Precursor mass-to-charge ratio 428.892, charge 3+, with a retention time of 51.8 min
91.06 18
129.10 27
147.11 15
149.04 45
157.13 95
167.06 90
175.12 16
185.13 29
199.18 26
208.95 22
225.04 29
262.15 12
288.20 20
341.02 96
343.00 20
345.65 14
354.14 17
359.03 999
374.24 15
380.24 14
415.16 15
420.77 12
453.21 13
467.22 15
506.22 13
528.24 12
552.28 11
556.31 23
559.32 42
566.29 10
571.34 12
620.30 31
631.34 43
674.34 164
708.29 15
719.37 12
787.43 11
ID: LSEHVVPTM[+15.9949]QK
ID confidence: fairly high
Also possible: n/a
PTMs: oxidation on M9
Formula: C55H93N15O18S
Calculated monoisotopic mass: 1283.6544 Da
Backbone bonds with an ion: 4 of 10
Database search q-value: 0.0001
Order not fixed by the main ion series: L1-H4, P7-Q10
Fragment annotation: y1 +K = 147.11; y5 = 620.30; y6 +V = 719.37; b4 = 467.22; b5 +V = 566.29; y1-H2O = 129.10; y5-CH4SO = 556.31

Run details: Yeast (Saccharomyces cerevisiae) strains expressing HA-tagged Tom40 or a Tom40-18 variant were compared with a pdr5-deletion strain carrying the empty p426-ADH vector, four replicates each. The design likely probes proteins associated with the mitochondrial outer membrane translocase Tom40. Recorded for this sample: organism: Saccharomyces cerevisiae. The digesting enzyme was trypsin. Tandem mass spectra were obtained by HCD.